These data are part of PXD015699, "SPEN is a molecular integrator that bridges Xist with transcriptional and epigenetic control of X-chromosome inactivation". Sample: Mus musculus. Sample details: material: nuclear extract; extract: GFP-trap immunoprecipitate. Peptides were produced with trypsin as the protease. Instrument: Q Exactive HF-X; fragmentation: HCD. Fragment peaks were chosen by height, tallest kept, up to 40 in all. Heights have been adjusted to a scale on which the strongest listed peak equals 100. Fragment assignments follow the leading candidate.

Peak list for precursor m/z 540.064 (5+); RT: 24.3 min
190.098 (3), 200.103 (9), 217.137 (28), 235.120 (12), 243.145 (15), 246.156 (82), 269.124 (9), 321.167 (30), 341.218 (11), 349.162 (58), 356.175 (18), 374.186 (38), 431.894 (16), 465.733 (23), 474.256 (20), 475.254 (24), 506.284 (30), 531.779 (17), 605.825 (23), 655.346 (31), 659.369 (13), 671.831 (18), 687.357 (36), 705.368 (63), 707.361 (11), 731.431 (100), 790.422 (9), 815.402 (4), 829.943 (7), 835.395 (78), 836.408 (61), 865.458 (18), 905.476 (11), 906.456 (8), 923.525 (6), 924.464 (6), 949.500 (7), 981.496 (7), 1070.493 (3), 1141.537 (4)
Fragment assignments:
b8++ 465.73
b12++ 671.83
b13++ 707.36
y18++ 835.40
y11 1070.49
y12 1141.54
ID: RMRPSSNTPVSEAAAASDSKGTSSSSK
Probability: 60%
Other candidates: none in contention